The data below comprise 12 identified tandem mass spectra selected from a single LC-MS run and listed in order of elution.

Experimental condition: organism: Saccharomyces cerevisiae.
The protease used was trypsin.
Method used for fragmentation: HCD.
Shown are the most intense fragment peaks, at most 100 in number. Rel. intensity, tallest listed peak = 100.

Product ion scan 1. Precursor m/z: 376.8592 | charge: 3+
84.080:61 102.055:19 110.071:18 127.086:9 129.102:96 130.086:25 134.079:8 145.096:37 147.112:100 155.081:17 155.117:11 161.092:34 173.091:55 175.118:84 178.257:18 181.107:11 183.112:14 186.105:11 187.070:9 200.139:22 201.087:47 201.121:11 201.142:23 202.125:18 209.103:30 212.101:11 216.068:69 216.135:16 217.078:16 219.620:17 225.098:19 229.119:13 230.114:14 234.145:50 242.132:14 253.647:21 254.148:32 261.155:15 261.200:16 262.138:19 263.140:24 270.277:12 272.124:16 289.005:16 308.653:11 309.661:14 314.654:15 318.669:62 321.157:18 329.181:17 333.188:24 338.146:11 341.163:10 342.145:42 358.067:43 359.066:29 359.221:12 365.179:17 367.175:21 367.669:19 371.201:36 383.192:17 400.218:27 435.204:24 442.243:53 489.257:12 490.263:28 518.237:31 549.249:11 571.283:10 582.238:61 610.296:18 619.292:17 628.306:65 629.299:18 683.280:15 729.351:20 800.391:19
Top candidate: KAEATGEAHSK
Posterior probability: 99%
Chemical formula: C46H77N15O18; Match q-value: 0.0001; Order taken from the database: K1-A2
Peak identities: immonium K-17 = 84.080, immonium E = 102.055, immonium H = 110.071, y1-18 = 129.102, y1-17 = 130.086, y1 = 147.112, b2-17 = 183.112, y3(2+) = 186.105, b2 = 200.139, int ATG-18 = 212.101, y2-18 = 216.135, int ATG = 230.114, y2 = 234.145, b5-18(2+) = 242.132, int AEA = 272.124, y6(2+) = 314.654, b3 = 329.181, int EAH = 338.146, y7(2+) = 365.179, y3 = 371.201, b4-17 = 383.192, b4 = 400.218, y4 = 442.243, y5 = 571.283, y6-18 = 610.296, y6 = 628.306, y7 = 729.351, y8 = 800.391

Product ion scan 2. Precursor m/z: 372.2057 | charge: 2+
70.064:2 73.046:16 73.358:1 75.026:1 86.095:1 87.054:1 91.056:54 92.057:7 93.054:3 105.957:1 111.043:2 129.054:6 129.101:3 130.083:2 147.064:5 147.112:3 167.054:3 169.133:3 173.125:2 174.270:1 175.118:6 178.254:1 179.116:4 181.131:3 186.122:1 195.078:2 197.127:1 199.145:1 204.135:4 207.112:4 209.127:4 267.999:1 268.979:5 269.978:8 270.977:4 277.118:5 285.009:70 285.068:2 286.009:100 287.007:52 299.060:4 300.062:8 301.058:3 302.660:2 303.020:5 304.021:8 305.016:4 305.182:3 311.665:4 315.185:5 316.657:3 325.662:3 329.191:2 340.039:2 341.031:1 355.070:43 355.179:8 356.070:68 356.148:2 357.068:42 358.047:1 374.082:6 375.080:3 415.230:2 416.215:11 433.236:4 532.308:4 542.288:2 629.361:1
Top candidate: NPVQTGK
Posterior probability: 90%
Chemical formula: C31H54N10O11; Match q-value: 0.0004; Order taken from the database: none
Peak identities: immonium P = 70.064, a1 = 87.054, y1-18 = 129.101, y1 = 147.112, y2-18 = 186.122, b2-17 = 195.078, y2 = 204.135, y3 = 305.182, y6(2+) = 315.185, y4-18 = 415.230, y4-17 = 416.215, y4 = 433.236, y5 = 532.308, y6 = 629.361

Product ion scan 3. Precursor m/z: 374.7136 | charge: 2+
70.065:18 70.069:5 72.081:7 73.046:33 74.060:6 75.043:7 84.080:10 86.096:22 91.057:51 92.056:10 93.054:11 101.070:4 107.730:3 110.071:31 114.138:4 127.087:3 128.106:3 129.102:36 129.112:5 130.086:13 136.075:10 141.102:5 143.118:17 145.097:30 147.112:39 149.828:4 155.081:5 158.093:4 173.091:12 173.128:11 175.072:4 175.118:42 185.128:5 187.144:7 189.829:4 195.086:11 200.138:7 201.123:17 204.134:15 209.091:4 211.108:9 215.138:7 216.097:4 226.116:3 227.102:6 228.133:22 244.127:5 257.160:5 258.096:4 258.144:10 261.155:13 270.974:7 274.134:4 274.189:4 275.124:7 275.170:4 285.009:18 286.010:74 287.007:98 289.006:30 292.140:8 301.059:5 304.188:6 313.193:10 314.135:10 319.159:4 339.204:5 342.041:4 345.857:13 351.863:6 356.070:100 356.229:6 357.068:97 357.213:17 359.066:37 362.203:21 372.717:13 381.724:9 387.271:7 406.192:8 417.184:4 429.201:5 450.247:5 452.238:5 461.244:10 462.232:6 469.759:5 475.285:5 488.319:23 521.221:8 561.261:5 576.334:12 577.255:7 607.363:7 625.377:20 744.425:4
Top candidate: TATITNK
Posterior probability: 90%
Chemical formula: C31H57N9O12; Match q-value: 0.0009; Order taken from the database: T1-A2
Peak identities: a1 = 74.060, immonium K-17 = 84.080, immonium L/I = 86.096, y1-18 = 129.102, y1-17 = 130.086, a2 = 145.097, y1 = 147.112, b2-18 = 155.081, b2 = 173.091, y2-17 = 244.127, y2 = 261.155, y3 = 362.203, y4 = 475.285, y5 = 576.334
Likely co-fragmented peptide: APGHHHTLVR, 3+, precursor 375.54. Ions: y1 = 175.118, b3 = 226.116, y2 = 274.189, y3 = 387.271, y4 = 488.319, y5 = 625.377

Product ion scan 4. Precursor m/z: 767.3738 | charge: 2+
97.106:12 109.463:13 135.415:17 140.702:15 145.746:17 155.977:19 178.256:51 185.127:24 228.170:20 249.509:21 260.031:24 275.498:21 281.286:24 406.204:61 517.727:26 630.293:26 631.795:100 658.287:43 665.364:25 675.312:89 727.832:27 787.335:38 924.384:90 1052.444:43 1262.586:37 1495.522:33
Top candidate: IASPIQHEHDSGSR
Posterior probability: 99%
Chemical formula: C63H100N22O23; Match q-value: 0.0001; Order taken from the database: I1-A2, P4-I5, H9-D10, S11-R14
Peak identities: b2 = 185.127, y4 = 406.204, y9-18(2+) = 517.727, y11(2+) = 631.795, y6 = 658.287, y12(2+) = 675.312, y7 = 787.335, y8 = 924.384, y9 = 1052.444, y11 = 1262.586

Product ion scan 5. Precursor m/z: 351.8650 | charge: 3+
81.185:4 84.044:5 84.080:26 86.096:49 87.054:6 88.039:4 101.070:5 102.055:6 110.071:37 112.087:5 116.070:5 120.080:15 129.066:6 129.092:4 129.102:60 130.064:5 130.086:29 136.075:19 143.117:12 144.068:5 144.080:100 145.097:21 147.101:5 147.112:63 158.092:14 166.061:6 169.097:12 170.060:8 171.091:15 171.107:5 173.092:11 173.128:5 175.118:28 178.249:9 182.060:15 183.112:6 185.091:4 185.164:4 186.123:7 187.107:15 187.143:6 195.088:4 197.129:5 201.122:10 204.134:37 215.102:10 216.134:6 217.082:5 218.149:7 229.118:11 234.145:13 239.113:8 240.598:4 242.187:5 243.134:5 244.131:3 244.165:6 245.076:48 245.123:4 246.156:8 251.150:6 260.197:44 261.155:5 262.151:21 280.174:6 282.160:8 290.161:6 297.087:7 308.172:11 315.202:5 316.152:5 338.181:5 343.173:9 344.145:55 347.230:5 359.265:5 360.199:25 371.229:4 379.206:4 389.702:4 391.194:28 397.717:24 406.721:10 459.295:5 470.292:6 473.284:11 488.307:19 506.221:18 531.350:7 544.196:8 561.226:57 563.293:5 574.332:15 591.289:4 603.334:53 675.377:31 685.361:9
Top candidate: AGIHTTLNAR
Posterior probability: 99%
Chemical formula: C44H76N16O14; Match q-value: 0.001; Order taken from the database: A1-G2
Peak identities: immonium L/I = 86.096, immonium N = 87.054, a2 = 101.070, immonium H = 110.071, immonium R-17 = 112.087, b2 = 129.066, y1-17 = 158.092, y1 = 175.118, y2 = 246.156, y3-17 = 343.173, y3 = 360.199, b4 = 379.206, y7-18(2+) = 397.717, y7(2+) = 406.721, y4 = 473.284, b6-18 = 563.293, y5 = 574.332, y6 = 675.377

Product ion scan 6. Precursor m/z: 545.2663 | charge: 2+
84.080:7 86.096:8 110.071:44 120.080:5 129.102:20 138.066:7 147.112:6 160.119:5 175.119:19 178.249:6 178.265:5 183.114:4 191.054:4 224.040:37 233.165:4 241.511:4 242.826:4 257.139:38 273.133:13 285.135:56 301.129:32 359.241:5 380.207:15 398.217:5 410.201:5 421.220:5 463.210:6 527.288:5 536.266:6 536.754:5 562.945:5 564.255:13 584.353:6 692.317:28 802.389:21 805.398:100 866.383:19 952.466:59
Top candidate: HFLQTC[+71.0371]NR
Posterior probability: 90%
Peak identities: immonium L/I = 86.096, immonium H = 110.071, immonium F = 120.080, y1 = 175.119, a2 = 257.139, b2 = 285.135, b3-18 = 380.207, b3 = 398.217, y3 = 463.210, precursor-18(2+) = 536.266, precursor-17(2+) = 536.754, y4 = 564.255, y5 = 692.317, y6 = 805.398, y7 = 952.466

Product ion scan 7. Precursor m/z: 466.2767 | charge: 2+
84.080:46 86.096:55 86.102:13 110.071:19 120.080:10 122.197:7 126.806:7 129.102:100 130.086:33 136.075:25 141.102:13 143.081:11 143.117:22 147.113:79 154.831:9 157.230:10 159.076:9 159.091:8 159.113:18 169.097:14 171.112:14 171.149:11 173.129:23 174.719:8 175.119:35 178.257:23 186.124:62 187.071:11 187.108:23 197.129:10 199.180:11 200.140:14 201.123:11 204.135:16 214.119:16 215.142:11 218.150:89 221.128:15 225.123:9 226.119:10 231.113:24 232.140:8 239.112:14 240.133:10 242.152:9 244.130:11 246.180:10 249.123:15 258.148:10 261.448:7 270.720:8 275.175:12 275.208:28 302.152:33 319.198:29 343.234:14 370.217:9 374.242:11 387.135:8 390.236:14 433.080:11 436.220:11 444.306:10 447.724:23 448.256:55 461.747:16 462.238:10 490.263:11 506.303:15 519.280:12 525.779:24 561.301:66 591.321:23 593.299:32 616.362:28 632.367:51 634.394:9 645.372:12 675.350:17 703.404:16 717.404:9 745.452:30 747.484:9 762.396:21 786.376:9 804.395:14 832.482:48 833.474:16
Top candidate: VSILEDKK
Posterior probability: 99%
Chemical formula: C41H74N10O14; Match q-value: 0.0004; Order taken from the database: none
Peak identities: immonium K-17 = 84.080, immonium L/I = 86.096, y1-18 = 129.102, y1-17 = 130.086, y1 = 147.113, a2 = 159.113, b2-18 = 169.097, b2 = 187.108, y2 = 275.208, y3 = 390.236, y4 = 519.280, y5 = 632.367, y6 = 745.452, y7 = 832.482
Likely co-fragmented peptide: GEIKYPVK, 2+, precursor 467.27. Ions: b2 = 187.071, y2 = 246.180, y3 = 343.234, y4 = 506.303, y5 = 634.394, y6 = 747.484

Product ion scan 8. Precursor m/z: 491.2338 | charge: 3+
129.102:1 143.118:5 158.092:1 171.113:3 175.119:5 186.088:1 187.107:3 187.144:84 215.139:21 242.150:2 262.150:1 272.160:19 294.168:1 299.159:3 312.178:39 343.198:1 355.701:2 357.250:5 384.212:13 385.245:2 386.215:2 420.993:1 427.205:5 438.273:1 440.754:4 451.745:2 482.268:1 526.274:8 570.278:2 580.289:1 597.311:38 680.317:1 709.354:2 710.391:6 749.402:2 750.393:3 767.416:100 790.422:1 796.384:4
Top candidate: GSSTGYEFKEPNR
Posterior probability: 90%
Chemical formula: C63H94N18O23; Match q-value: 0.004; Order taken from the database: G1-T4, G5-E7, F8-E10, P11-N12
Peak identities: y1-17 = 158.092, y1 = 175.119, y3 = 386.215, y9(2+) = 570.278, y6 = 790.422

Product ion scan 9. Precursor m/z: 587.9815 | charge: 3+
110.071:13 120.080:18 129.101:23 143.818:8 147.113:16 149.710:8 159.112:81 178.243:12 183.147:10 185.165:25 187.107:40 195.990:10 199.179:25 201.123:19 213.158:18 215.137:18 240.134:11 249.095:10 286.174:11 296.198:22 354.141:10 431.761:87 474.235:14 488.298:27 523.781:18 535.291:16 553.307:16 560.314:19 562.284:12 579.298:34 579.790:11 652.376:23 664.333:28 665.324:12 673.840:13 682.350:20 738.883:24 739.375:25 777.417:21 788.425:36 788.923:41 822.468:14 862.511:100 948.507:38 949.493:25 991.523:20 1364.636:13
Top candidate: SVVIEDKDVIETC[+71.0371]LK
Posterior probability: 90%
Peak identities: y1-18 = 129.101, y1 = 147.113, a2 = 159.112, b2 = 187.107, b3 = 286.174, y4 = 535.291, y9(2+) = 560.314, y5 = 664.333, y11-17(2+) = 673.840, y11(2+) = 682.350, y12(2+) = 738.883, y6 = 777.417, y13(2+) = 788.425, y13(2+)+i = 788.923, y8 = 991.523

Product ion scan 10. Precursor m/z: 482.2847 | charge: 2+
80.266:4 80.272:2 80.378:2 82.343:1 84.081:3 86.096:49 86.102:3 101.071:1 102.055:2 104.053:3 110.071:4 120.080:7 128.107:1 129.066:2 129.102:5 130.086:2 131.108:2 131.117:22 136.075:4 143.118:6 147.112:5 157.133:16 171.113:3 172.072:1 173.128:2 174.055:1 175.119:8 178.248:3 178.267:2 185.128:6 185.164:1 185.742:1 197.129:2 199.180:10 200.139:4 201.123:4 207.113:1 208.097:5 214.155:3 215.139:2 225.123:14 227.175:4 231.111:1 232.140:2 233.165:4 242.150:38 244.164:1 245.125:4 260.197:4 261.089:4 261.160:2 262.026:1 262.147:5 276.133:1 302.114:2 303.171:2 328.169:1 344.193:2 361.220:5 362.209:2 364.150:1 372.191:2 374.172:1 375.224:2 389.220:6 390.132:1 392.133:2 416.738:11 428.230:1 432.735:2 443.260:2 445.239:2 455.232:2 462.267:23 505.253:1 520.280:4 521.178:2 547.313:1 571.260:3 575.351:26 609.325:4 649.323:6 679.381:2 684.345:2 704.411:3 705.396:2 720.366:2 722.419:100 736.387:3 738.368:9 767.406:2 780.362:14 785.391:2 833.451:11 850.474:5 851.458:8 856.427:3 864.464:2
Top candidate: LQFITVSR
Posterior probability: 99%
Chemical formula: C44H74N12O12; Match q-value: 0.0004; Order taken from the database: none
Peak identities: immonium L/I = 86.096, immonium Q = 101.071, immonium F = 120.080, int TV-28 = 173.128, y1 = 175.119, int IT-18 = 197.129, int TV = 201.123, a2 = 214.155, int IT = 215.139, b2-17 = 225.123, int FI-28 = 233.165, b2 = 242.150, y2-17 = 245.125, int FI = 261.160, y2 = 262.147, int QF = 276.133, y3-17 = 344.193, y3 = 361.220, int FIT = 362.209, b3-17 = 372.191, b3 = 389.220, y7-18(2+) = 416.738, y4-17 = 445.239, y4 = 462.267, y5 = 575.351, y6-18 = 704.411, y6-17 = 705.396, y6 = 722.419, y7-17 = 833.451, y7 = 850.474

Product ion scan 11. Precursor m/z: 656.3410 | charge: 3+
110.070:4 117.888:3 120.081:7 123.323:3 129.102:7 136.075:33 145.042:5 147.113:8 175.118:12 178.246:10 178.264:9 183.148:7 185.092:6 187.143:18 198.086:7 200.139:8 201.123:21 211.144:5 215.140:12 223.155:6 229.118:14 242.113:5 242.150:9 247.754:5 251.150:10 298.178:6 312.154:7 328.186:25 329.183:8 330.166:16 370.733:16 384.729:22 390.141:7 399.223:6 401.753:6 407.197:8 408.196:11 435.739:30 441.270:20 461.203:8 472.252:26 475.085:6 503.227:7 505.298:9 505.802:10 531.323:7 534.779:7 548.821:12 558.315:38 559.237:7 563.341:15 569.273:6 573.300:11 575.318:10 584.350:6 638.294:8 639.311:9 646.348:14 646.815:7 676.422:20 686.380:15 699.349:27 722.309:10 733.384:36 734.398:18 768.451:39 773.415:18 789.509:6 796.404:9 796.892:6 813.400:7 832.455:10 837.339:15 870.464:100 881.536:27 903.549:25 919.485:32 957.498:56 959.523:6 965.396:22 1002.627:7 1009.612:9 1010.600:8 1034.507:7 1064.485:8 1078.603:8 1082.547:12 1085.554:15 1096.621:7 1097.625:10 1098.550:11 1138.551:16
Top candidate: KNNSDYDQVNLLTTTIK
Posterior probability: 90%
Chemical formula: C84H139N23O31; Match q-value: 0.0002; Order taken from the database: K1-D5, T13-I16
Peak identities: y1-18 = 129.102, immonium Y = 136.075, y1 = 147.113, b5 = 559.237, y5 = 563.341, y6 = 676.422, b6 = 722.309, y7 = 789.509, b7 = 837.339, y8 = 903.549, b8 = 965.396, y9 = 1002.627
Likely co-fragmented peptide: HLHGLPILQSPSLTPAER, 3+, precursor 656.03. Ions: y1 = 175.118, b2 = 251.150, y4 = 472.252, b5 = 558.315, y5 = 573.300, y6 = 686.380, b7 = 768.451, y7 = 773.415, y8 = 870.464, b8 = 881.536, y9 = 957.498, y10 = 1085.554, b10 = 1096.621

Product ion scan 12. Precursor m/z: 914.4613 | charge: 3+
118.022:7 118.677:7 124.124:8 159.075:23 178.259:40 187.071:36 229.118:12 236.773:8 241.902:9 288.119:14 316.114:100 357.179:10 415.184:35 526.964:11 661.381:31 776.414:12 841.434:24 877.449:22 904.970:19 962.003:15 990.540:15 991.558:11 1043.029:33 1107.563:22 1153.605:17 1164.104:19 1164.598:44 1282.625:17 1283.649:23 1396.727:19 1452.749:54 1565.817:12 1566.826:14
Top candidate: DAEVLEYLQDIGLEYLTDGRPGFK
Posterior probability: 99%
Chemical formula: C124H189N29O41; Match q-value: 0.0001; Order taken from the database: D1-A2, Y7-L8, Q9-D10, G12-L13, G19-K24
Peak identities: a2 = 159.075, b2 = 187.071, int EV = 229.118, a3 = 288.119, b3 = 316.114, int LQD = 357.179, b4 = 415.184, y6 = 661.381, y7 = 776.414, y8 = 877.449, y16(2+) = 904.970, y9 = 990.540, y18(2+) = 1043.029, y19(2+) = 1107.563, y10 = 1153.605, y20(2+) = 1164.104, y20(2+)+i = 1164.598, y11 = 1282.625, y13 = 1452.749, y14 = 1565.817, y14+i = 1566.826